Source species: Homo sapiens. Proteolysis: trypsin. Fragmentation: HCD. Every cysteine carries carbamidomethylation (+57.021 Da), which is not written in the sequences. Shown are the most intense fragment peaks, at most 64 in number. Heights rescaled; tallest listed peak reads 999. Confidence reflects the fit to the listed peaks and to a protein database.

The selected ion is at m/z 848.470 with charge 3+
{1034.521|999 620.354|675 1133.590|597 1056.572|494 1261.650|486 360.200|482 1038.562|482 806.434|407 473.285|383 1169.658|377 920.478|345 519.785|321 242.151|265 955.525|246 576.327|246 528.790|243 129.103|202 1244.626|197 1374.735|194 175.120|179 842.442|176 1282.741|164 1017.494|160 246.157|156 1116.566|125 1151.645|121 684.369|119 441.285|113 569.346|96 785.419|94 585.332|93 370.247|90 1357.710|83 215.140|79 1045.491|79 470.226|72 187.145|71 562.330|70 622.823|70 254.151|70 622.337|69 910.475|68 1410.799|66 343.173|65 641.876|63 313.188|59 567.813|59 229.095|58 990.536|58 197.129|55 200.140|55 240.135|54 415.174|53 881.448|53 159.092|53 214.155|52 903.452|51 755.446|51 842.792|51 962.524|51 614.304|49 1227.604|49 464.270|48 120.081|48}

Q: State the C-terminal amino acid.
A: Arginine, R.

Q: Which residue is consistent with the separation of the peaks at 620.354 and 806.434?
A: A gap of 186.080 fits tryptophan (W), residue mass 186.079.

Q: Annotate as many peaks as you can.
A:
- 120.081: Imm-F
- 159.092: Imm-W
- 175.120: y1
- 187.145: internal LT-CO
- 197.129: internal LT-H2O
- 214.155: internal QL-CO
- 215.140: internal LT
- 229.095: internal NN
- 240.135: b2-NH3
- 242.151: internal QL
- 246.157: y2
- 313.188: internal QLA
- 343.173: y3-NH3
- 360.200: y3
- 370.247: b3
- 415.174: internal NNW
- 441.285: b4
- 473.285: y4
- 519.785: b10-H2O 2+
- 528.790: b10 2+
- 569.346: b5
- 576.327: b11-H2O 2+
- 585.332: b11 2+
- 620.354: y5
- 641.876: b12 2+
- 684.369: b6
- 755.446: b14 2+
- 785.419: b7
- 806.434: y6
- 842.442: b8
- 842.792: p-NH3 3+
- 903.452: y7-NH3
- 920.478: y7
- 955.525: b9
- 962.524: b17 2+
- 1017.494: y8-NH3
- 1034.521: y8
- 1038.562: b10-H2O
- 1056.572: b10
- 1116.566: y9-NH3
- 1133.590: y9
- 1151.645: b11-H2O
- 1169.658: b11
- 1244.626: y10-NH3
- 1261.650: y10
- 1282.741: b12
- 1357.710: y11-NH3
- 1374.735: y11
- 1410.799: b13

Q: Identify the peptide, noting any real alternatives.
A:
  KQLAQDTGLTILQVNNWFINAR (fairly confident, 90%)